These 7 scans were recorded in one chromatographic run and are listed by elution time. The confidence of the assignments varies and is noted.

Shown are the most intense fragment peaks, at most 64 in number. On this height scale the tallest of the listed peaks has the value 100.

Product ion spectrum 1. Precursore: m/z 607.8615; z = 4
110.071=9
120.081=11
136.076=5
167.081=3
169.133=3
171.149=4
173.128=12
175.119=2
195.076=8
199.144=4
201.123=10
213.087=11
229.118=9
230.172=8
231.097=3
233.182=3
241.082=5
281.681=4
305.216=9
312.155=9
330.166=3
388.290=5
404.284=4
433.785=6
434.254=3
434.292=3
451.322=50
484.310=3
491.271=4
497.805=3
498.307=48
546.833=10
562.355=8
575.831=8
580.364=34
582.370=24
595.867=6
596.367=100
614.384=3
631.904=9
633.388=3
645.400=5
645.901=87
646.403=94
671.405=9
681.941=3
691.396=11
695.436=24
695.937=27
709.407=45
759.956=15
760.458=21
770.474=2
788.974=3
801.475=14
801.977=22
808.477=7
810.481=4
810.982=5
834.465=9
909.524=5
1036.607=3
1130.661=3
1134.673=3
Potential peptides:
1. [+304.2071]-EK[+304.2071]EPVVVETVEEK[+304.2071] selected as M+1 | very high
Protein's organism: Homo sapiens
Ions assigned:
110.071=9 unassigned
120.081=11 unassigned
136.076=5 unassigned
167.081=3 unassigned
169.133=3 unassigned
171.149=4 int VV-CO
173.128=12 int TV-CO
175.119=2 unassigned
195.076=8 unassigned
199.144=4 int VV
201.123=10 int TV
213.087=11 int ET-H2O
229.118=9 int VE
230.172=8 unassigned
231.097=3 int ET
233.182=3 unassigned
241.082=5 unassigned
281.681=4 y2-H2O 2+
305.216=9 intact tag
312.155=9 int VET-H2O
330.166=3 int VET
388.290=5 unassigned
404.284=4 unassigned
433.785=6 b2 2+
434.254=3 b1
434.292=3 y1-NH3
451.322=50 y1
484.310=3 unassigned
491.271=4 unassigned
497.805=3 unassigned
498.307=48 b3 2+
546.833=10 b4 2+
562.355=8 y2-H2O
575.831=8 unassigned
580.364=34 y2
582.370=24 unassigned
595.867=6 unassigned
596.367=100 b5 2+
614.384=3 unassigned
631.904=9 unassigned
633.388=3 unassigned
645.400=5 unassigned
645.901=87 b6 2+
646.403=94 b6 2+ iso1
671.405=9 unassigned
681.941=3 unassigned
691.396=11 y3-H2O
695.436=24 b7 2+
695.937=27 b7 2+ iso1
709.407=45 y3
759.956=15 b8 2+
760.458=21 b8 2+ iso1
770.474=2 unassigned
788.974=3 unassigned
801.475=14 b9-H2O 2+
801.977=22 b9-H2O 2+ iso1
808.477=7 y4
810.481=4 b9 2+
810.982=5 b9 2+ iso1
834.465=9 unassigned
909.524=5 y5
1036.607=3 unassigned
1130.661=3 unassigned
1134.673=3 unassigned

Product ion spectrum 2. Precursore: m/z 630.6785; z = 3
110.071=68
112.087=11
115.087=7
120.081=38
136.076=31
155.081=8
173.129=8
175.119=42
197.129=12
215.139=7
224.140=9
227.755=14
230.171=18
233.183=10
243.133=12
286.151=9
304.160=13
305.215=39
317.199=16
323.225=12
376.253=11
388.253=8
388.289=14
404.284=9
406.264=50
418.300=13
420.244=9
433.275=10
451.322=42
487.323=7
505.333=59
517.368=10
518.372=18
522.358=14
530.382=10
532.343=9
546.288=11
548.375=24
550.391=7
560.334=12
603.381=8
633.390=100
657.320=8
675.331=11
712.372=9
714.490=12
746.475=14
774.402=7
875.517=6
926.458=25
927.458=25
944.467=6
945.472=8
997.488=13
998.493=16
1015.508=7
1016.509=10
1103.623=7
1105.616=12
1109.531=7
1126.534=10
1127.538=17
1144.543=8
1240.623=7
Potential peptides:
1. [+304.2071]-TVQIEAST[-18.0106]VEIEER | low
2. [+304.2071]-TVQIEAS[-18.0106]TVEIEER | very low
Same sequence; the site is what is uncertain.
Protein's organism: Homo sapiens
Ions assigned, assuming the first:
110.071=68 unassigned
112.087=11 imm R-NH3
115.087=7 unassigned
120.081=38 unassigned
136.076=31 unassigned
155.081=8 unassigned
173.129=8 unassigned
175.119=42 y1
197.129=12 unassigned
215.139=7 int IE-CO
224.140=9 unassigned
227.755=14 unassigned
230.171=18 unassigned
233.183=10 unassigned
243.133=12 int IE
286.151=9 y2-H2O
304.160=13 y2
305.215=39 intact tag
317.199=16 unassigned
323.225=12 unassigned
376.253=11 unassigned
388.253=8 unassigned
388.289=14 unassigned
404.284=9 unassigned
406.264=50 b1
418.300=13 unassigned
420.244=9 unassigned
433.275=10 unassigned
451.322=42 unassigned
487.323=7 b2-H2O
505.333=59 b2
517.368=10 unassigned
518.372=18 unassigned
522.358=14 unassigned
530.382=10 unassigned
532.343=9 unassigned
546.288=11 y4
548.375=24 unassigned
550.391=7 unassigned
560.334=12 unassigned
603.381=8 unassigned
633.390=100 b3
657.320=8 y5-H2O
675.331=11 y5
712.372=9 unassigned
714.490=12 unassigned
746.475=14 b4
774.402=7 y6
875.517=6 b5
926.458=25 y8-H2O
927.458=25 y8-H2O iso1
944.467=6 y8
945.472=8 unassigned
997.488=13 y9-H2O
998.493=16 y9-H2O iso1
1015.508=7 y9
1016.509=10 unassigned
1103.623=7 unassigned
1105.616=12 unassigned
1109.531=7 unassigned
1126.534=10 y10-H2O
1127.538=17 unassigned
1144.543=8 y10
1240.623=7 unassigned

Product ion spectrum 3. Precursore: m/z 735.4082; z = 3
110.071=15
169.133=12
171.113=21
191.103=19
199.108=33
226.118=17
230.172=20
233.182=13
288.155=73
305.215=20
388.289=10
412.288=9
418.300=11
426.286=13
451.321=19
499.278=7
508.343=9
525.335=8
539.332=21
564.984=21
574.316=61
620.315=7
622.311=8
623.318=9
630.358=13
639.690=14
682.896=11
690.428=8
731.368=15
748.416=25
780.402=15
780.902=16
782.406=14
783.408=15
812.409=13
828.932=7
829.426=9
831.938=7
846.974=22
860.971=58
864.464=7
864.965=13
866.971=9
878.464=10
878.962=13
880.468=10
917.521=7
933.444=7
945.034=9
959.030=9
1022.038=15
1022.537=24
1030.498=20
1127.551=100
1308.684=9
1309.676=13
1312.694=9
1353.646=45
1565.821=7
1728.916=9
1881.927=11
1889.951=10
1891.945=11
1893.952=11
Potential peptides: none found

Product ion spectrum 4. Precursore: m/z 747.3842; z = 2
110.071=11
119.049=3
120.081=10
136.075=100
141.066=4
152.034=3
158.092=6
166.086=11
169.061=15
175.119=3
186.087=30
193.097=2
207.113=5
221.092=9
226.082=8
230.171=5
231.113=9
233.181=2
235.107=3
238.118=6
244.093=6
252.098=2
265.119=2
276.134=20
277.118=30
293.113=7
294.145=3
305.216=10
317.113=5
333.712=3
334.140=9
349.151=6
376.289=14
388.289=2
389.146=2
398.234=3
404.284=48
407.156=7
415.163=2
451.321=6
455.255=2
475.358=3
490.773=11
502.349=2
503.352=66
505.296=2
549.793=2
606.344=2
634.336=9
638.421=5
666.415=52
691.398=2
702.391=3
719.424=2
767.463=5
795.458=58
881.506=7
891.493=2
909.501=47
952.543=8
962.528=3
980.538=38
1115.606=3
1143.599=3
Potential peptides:
1. [+304.2071]-VVYENAYGQF | very high
Protein's organism: Homo sapiens; Peptide ends: one end was not made by the enzyme
Ions assigned:
110.071=11 unassigned
119.049=3 unassigned
120.081=10 imm F
136.075=100 imm Y
141.066=4 unassigned
152.034=3 unassigned
158.092=6 int NA-CO
166.086=11 y1
169.061=15 unassigned
175.119=3 unassigned
186.087=30 int NA
193.097=2 int YG-CO
207.113=5 int AY-CO
221.092=9 int YG
226.082=8 int EN-H2O
230.171=5 unassigned
231.113=9 unassigned
233.181=2 unassigned
235.107=3 int AY
238.118=6 unassigned
244.093=6 int EN
252.098=2 unassigned
265.119=2 int YE-CO
276.134=20 y2-H2O
277.118=30 y2-NH3
293.113=7 int YE
294.145=3 y2
305.216=10 intact tag
317.113=5 unassigned
333.712=3 unassigned
334.140=9 y3-NH3
349.151=6 int NAY
376.289=14 a1
388.289=2 unassigned
389.146=2 int YEN-H2O
398.234=3 unassigned
404.284=48 b1
407.156=7 int YEN
415.163=2 unassigned
451.321=6 unassigned
455.255=2 unassigned
475.358=3 a2
490.773=11 unassigned
502.349=2 unassigned
503.352=66 b2
505.296=2 unassigned
549.793=2 unassigned
606.344=2 unassigned
634.336=9 unassigned
638.421=5 a3
666.415=52 b3
691.398=2 unassigned
702.391=3 unassigned
719.424=2 unassigned
767.463=5 a4
795.458=58 b4
881.506=7 a5
891.493=2 b5-H2O
909.501=47 b5
952.543=8 a6
962.528=3 b6-H2O
980.538=38 b6
1115.606=3 a7
1143.599=3 b7

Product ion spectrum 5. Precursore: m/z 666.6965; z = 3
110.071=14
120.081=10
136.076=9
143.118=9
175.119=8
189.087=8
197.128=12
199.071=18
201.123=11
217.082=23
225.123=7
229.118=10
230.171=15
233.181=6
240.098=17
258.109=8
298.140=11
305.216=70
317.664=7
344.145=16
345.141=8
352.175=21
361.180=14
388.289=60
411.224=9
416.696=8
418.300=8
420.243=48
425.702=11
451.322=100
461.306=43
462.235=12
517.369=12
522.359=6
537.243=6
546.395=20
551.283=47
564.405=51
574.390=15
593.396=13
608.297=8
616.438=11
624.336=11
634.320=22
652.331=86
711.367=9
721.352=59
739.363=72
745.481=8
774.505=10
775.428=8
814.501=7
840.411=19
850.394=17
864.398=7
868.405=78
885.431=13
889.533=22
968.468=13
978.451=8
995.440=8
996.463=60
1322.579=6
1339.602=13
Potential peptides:
1. [+304.2071]-DMTSEQLDD[-18.0106]ILK[+304.2071] | low
2. [+304.2071]-DMTSEQLD[-18.0106]DILK[+304.2071] | very low
Same sequence; the site is what is uncertain.
Ions assigned, assuming the first:
110.071=14 unassigned
120.081=10 unassigned
136.076=9 unassigned
143.118=9 unassigned
175.119=8 unassigned
189.087=8 int TS
197.128=12 unassigned
199.071=18 int SE-H2O
201.123=11 int LD-CO
217.082=23 int SE
225.123=7 unassigned
229.118=10 int LD
230.171=15 unassigned
233.181=6 unassigned
240.098=17 int EQ-H2O
258.109=8 int EQ
298.140=11 unassigned
305.216=70 intact tag
317.664=7 unassigned
344.145=16 unassigned
345.141=8 int SEQ
352.175=21 unassigned
361.180=14 unassigned
388.289=60 unassigned
411.224=9 unassigned
416.696=8 unassigned
418.300=8 unassigned
420.243=48 b1
425.702=11 unassigned
451.322=100 y1
461.306=43 unassigned
462.235=12 unassigned
517.369=12 unassigned
522.359=6 unassigned
537.243=6 unassigned
546.395=20 y2-H2O
551.283=47 b2
564.405=51 y2
574.390=15 unassigned
593.396=13 unassigned
608.297=8 unassigned
616.438=11 unassigned
624.336=11 a3
634.320=22 b3-H2O
652.331=86 b3
711.367=9 a4
721.352=59 b4-H2O
739.363=72 b4
745.481=8 unassigned
774.505=10 y4
775.428=8 unassigned
814.501=7 unassigned
840.411=19 a5
850.394=17 b5-H2O
864.398=7 unassigned
868.405=78 b5
885.431=13 unassigned
889.533=22 y5
968.468=13 a6
978.451=8 b6-H2O
995.440=8 unassigned
996.463=60 b6
1322.579=6 unassigned
1339.602=13 unassigned

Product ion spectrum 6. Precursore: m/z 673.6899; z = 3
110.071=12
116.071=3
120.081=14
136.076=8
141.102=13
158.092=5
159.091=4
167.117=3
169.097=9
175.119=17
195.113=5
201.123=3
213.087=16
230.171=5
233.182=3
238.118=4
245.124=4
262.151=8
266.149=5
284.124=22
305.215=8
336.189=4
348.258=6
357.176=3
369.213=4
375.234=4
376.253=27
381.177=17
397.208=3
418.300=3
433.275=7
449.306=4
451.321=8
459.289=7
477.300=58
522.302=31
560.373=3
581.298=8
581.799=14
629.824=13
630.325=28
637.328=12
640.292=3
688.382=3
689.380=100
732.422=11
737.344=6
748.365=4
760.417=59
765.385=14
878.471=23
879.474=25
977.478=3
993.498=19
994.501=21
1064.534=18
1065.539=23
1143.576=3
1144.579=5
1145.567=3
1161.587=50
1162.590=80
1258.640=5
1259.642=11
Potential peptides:
1. [+304.2071]-ATPDAPPADLQDFLSR selected as M+1 | very high
Protein's organism: Homo sapiens
Ions assigned:
110.071=12 unassigned
116.071=3 unassigned
120.081=14 imm F
136.076=8 unassigned
141.102=13 int AP-CO
158.092=5 y1-NH3
159.091=4 unassigned
167.117=3 int PP-CO
169.097=9 int AP
175.119=17 y1
195.113=5 int PP
201.123=3 int LS
213.087=16 int PD
230.171=5 unassigned
233.182=3 unassigned
238.118=4 unassigned
245.124=4 y2-NH3
262.151=8 y2
266.149=5 int APP
284.124=22 int PDA
305.215=8 intact tag
336.189=4 unassigned
348.258=6 a1
357.176=3 int DLQ
369.213=4 unassigned
375.234=4 y3
376.253=27 b1
381.177=17 int PDAP
397.208=3 int PADL
418.300=3 unassigned
433.275=7 unassigned
449.306=4 a2
451.321=8 unassigned
459.289=7 b2-H2O
477.300=58 b2
522.302=31 y4
560.373=3 unassigned
581.298=8 y10 2+
581.799=14 y10 2+ iso1
629.824=13 y11 2+
630.325=28 y11 2+ iso1
637.328=12 y5
640.292=3 int PADLQD
688.382=3 unassigned
689.380=100 b4
732.422=11 a5
737.344=6 unassigned
748.365=4 y6-NH3
760.417=59 b5
765.385=14 y6
878.471=23 y7
879.474=25 y7 iso1
977.478=3 unassigned
993.498=19 y8
994.501=21 y8 iso1
1064.534=18 y9
1065.539=23 y9 iso1
1143.576=3 y10-H2O
1144.579=5 y10-H2O iso1
1145.567=3 unassigned
1161.587=50 y10
1162.590=80 y10 iso1
1258.640=5 y11
1259.642=11 y11 iso1

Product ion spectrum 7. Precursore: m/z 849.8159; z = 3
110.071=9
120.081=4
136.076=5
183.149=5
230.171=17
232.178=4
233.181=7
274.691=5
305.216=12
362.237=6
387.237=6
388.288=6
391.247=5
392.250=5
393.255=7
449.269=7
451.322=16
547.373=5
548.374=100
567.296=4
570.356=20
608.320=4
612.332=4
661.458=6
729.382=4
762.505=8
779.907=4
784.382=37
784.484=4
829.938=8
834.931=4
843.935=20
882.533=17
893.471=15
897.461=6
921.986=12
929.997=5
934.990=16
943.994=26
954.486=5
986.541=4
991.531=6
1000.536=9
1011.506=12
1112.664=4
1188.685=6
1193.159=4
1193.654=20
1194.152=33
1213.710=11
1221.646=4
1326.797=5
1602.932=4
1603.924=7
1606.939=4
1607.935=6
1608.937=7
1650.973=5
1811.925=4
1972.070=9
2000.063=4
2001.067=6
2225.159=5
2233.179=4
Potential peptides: unassigned

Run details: Organism: Homo sapiens. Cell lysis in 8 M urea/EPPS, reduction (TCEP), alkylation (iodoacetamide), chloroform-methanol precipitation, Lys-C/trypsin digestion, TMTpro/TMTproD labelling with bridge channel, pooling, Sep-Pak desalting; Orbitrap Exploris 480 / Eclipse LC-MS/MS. The sample: material: cells. The peptides come from proteins digested with trypsin. Method used for fragmentation: HCD.